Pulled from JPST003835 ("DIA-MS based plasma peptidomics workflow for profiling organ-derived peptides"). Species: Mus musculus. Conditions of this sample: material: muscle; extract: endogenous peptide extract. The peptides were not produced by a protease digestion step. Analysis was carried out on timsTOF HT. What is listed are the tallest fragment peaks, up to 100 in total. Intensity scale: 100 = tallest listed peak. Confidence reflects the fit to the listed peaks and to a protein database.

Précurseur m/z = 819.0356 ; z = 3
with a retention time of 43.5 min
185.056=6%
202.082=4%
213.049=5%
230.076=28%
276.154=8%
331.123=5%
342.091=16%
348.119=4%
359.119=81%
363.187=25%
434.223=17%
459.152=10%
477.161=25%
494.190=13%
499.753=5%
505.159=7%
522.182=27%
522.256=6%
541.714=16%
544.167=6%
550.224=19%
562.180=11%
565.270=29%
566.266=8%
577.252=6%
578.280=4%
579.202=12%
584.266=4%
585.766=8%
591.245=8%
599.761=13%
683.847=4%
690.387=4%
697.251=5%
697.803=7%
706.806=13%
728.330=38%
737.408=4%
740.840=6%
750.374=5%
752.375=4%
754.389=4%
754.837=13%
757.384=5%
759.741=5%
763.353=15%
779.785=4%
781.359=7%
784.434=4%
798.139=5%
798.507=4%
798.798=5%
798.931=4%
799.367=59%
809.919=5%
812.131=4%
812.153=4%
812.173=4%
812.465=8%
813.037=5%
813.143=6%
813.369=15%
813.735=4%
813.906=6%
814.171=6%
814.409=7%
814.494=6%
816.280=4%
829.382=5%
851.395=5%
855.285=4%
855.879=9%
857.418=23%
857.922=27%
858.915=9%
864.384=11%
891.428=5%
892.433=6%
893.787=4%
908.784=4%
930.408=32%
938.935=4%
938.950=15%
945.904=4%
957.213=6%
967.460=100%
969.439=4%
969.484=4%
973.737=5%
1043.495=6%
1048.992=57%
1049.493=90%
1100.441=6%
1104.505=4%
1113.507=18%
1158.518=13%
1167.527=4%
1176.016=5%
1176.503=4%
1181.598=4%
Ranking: {"DNEYGYSNRVVDLMAYMASKE": "almost certain"}
Mods: none; Formula: C105H159N27O37S2; Precursor mass error: +0.7 ppm; Bond coverage: 17 of 20; Observed mass: 2454.085 Da; Residues whose order the peaks leave open: D1-N2, N8-R9, K20-E21
Interpreted peaks:
- y17^2+, 967.460
- y18^2+ isotope, 1049.493
- b3, 359.119
- y7, 799.367
- y18^2+, 1048.992
- y6, 728.330
- y8, 930.408
- y5, 565.270
- b2, 230.076
- b4, 522.182
- y15^2+ isotope, 857.922
- y3, 363.187
- y15^2+, 857.418
- b9^2+, 550.224
- y19^2+, 1113.507
- y4, 434.223
- b3-NH3, 342.091
- b9-NH3^2+, 541.714
- b13^2+, 763.353
- precursor-NH3^3+, 813.369
- y16^2+, 938.950
- b10^2+, 599.761
- a4, 494.190
- b13-NH3^2+, 754.837
- y10, 1158.518
- b12^2+, 706.806
- b5, 579.202
- b15^2+, 864.384
- b5-NH3, 562.180
- b15-NH3^2+, 855.879
- b10-NH3^2+, 591.245
- y2, 276.154
- b12-H2O^2+, 697.803
- y7-H2O, 781.359
- y14^2+ isotope, 814.409
- b4-NH3, 505.159
- y9^2+, 522.256
- y14^2+, 813.906
- y9, 1043.495
- b2-NH3, 213.049
- a3, 331.123
- precursor-H2O^3+, 813.037
- y19-H2O^2+, 1104.505
- b16^2+, 945.904
- a2, 202.082